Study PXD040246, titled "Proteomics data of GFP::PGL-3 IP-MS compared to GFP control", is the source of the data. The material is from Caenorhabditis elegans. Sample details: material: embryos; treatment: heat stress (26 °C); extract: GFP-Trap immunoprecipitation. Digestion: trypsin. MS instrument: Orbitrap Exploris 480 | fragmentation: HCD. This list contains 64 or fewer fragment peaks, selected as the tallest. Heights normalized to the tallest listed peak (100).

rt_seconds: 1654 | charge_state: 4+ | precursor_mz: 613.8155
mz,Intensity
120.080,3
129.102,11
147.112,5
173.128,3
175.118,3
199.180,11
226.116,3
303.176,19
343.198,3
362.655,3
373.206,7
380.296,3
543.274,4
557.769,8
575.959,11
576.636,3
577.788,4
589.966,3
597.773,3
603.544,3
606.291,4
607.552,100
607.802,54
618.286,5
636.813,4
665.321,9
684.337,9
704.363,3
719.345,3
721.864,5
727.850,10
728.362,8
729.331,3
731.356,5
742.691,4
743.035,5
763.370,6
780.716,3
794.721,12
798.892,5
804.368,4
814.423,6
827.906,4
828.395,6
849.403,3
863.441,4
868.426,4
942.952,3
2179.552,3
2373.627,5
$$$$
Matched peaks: 175.118 (y1), 303.176 (y2), 618.286 (y5), 731.356 (y6), 868.426 (y7), 606.291 (y10^2), 684.337 (y12^2), 727.850 (y13^2), 763.370 (y14^2), 798.892 (y15^2), 849.403 (y16^2), 704.363 (y20^3), 742.691 (y21^3), 597.773 (y10-17^2), 719.345 (y13-17^2), 199.180 (a2), 343.198 (internal DKV)
Match: ILDKVGETAASGVQTNHIEADQR
Estimated confidence: high
Competing matches: none
Modified residues: none; Monoisotopic mass: 2451.2354 Da; Precursor mass error: -1.0 ppm; Backbone bonds with an ion: 13 of 22; From protein: Warthog protein 1 (wrt-1, Q94128); Residues: 216-238; Observed mass: 2451.233 Da; Order not fixed by the main ion series: K4-E7, G12-V13, Q14-N16, E19-D21